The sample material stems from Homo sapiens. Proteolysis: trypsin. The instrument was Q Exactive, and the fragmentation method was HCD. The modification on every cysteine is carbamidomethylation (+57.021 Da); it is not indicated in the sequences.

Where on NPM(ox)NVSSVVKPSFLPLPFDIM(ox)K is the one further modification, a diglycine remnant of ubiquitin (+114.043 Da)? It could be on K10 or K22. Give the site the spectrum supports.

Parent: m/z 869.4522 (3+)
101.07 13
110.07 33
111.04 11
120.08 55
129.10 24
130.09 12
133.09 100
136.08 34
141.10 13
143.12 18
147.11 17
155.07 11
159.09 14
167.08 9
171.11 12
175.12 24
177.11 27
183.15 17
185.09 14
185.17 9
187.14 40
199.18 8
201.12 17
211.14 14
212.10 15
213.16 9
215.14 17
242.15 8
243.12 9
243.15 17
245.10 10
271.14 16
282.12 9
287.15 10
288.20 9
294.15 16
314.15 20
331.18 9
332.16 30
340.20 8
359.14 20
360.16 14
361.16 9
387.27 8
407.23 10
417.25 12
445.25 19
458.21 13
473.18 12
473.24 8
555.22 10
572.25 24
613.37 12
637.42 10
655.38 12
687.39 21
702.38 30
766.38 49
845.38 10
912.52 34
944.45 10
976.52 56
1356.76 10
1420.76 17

The signal assigned to y1 at 147.11, y6 at 766.38 and y8 at 976.52 is compatible with K10 and not with K22. K10 is the site: NPM(ox)NVSSVVK(gg)PSFLPLPFDIM(ox)K.

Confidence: very high
Peak assignments: imm F = 120.08 | y1-H2O = 129.10 | y1-NH3 = 130.09 | y1 = 147.11 | b2 = 212.10 | y2 = 294.15 | PSF-H2O internal = 314.15 | PSF internal = 332.16 | b3 = 359.14 | PFD internal = 360.16 | M(ox)NV internal = 361.16 | y3 = 407.23 | PSFL internal = 445.25 | PM(ox)NV internal = 458.21 | b4 = 473.18 | LPFD internal = 473.24 | b5-NH3 = 555.22 | b5 = 572.25 | PSFLPL internal = 655.38 | y6-CH4SO = 702.38 | y6 = 766.38 | b8 = 845.38 | y8-CH4SO = 912.52 | b9 = 944.45 | y8 = 976.52 | y12-CH4SO = 1356.76 | y12 = 1420.76